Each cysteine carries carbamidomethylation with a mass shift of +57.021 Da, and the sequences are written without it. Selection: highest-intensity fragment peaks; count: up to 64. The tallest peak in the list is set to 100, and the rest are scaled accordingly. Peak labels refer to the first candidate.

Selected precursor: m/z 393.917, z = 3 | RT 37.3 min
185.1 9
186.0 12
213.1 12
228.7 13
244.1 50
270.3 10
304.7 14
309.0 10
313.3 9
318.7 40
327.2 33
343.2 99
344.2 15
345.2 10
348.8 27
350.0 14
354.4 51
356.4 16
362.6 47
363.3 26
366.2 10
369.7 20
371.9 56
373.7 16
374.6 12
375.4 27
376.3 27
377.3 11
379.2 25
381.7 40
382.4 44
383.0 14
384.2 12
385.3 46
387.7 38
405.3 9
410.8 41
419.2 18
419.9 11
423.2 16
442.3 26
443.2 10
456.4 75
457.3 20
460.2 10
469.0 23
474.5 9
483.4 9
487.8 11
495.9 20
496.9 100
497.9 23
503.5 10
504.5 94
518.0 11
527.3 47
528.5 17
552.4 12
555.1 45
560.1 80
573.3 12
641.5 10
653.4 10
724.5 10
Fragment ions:
y2	244.1
y3	343.2
y4	456.4
y5	527.3
y6	641.5
y7^2+	369.7
y9^2+	504.5
y10^2+	555.1
b4	442.3
b5^2+	270.3
b6	653.4
b6^2+	327.2
b7^2+	362.6
b8^2+	419.2
b9^2+	469.0
b4 13C	443.2
y4 13C	457.3
y5 13C	528.5
Best candidate: ATRLPNALVPK 0.99
Modifications: none
Molecular formula: C53H94N16O14
Calculated monoisotopic mass: 1178.7135 Da
Intensity explained: 38%
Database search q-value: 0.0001
Measured neutral mass: 1178.729 Da
Residues whose order the peaks leave open: R3-L4, P10-K11

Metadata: Sample details: organism: Azotobacter chroococcum; strain: NCIMB 8003; material: cells. Enzyme: trypsin. Precursors were fragmented using CID; instrument: Orbitrap Fusion. MS2 resolution: low (0.5 m/z tolerance).